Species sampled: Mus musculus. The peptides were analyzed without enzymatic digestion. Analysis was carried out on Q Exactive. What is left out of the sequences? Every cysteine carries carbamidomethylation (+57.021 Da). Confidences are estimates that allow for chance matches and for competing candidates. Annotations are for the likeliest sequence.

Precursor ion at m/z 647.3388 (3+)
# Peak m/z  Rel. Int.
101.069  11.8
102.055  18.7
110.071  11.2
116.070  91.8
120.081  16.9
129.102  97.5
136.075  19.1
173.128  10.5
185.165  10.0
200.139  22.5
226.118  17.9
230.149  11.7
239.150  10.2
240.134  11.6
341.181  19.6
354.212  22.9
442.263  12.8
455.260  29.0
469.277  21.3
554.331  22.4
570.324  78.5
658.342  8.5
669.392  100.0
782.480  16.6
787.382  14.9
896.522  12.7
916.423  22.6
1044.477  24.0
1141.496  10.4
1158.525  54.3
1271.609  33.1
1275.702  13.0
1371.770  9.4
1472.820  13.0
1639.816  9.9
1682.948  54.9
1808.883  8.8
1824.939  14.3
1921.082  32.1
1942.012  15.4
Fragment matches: y1 at 116.07 | y4 at 341.18 | y5 at 469.28 | y6 at 570.32 | y7 at 669.39 | y8 at 782.48 | y9 at 896.52 | b2 at 200.14 | b4 at 442.26 | b6 at 658.34 | b7 at 787.38 | b8 at 916.42 | b9 at 1044.48 | b10 at 1158.53 | b11 at 1271.61 | b17 at 1824.94 | b10-NH3 at 1141.50 | b15-NH3 at 1639.82 | internal GPA at 226.12 | internal TK at 230.15 | internal KGPA at 354.21 | internal QNLV at 455.26 | imm(E) at 102.06
Candidates:
1. AKEIESEEQNLVTKGPAP, confident, 99%
Modifications: none
Elemental formula: C83H138N22O31
Theoretical neutral mass: 1938.9898 Da
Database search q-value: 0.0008
From protein: Delta(14)-sterol reductase LBR (Lbr, Q3U9G9)
Residues: 187-204
Species: Mus musculus
Order not shown by the fragments: A1-K2, E3-I4, E5-S6, G15-A17